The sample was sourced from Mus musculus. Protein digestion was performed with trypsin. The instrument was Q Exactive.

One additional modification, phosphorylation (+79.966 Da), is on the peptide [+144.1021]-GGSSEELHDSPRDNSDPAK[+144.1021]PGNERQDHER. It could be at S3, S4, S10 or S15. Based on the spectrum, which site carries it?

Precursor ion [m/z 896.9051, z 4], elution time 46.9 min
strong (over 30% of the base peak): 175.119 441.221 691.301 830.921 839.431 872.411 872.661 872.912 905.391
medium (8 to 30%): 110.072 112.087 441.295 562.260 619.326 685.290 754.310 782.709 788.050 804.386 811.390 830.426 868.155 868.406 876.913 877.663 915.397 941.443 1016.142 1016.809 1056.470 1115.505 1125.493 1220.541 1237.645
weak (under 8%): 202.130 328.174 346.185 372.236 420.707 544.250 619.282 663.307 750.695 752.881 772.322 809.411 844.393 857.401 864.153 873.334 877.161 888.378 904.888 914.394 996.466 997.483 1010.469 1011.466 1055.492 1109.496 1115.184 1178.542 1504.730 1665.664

Site: S10. Peptide: [+144.1021]-GGSSEELHDS[+79.9663]PRDNSDPAK[+144.1021]PGNERQDHER. The signal assigned to y19^3+ at 788.050 and y16^2+ at 997.483 is compatible with S10 and not with S15. S10 fits b6 at 691.301, b7 at 804.386 and b9 at 1056.470; the alternative, S4, fails to. The signal assigned to b6 at 691.301, b7 at 804.386 and b9 at 1056.470 is compatible with S10 and not with S3.

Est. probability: 0.98
Assigned peaks:
H immonium: 110.072
R-NH3 immonium: 112.087
y1: 175.119
b1: 202.130
b3-H2O: 328.174
b3: 346.185
y6^2+: 420.707
y3: 441.221
internal PAK[+144.1021]: 441.295
b5-H2O: 544.250
b5: 562.260
y10^2+: 619.282
a6: 663.307
internal PRDNSD: 685.290
b6: 691.301
y19^3+: 788.050
b7: 804.386
y13-H2O^2+: 830.426
y13-NH3^2+: 830.921
y13^2+: 839.431
parent-H3PO4^4+: 872.411
parent-H3PO4^4+ M+1: 872.661
parent-H3PO4^4+ M+2: 872.912
b16-H3PO4^2+: 905.391
b8: 941.443
y16^2+: 997.483
b9: 1056.470
y27^3+: 1109.496
b10-H3PO4: 1125.493
y10-NH3: 1220.541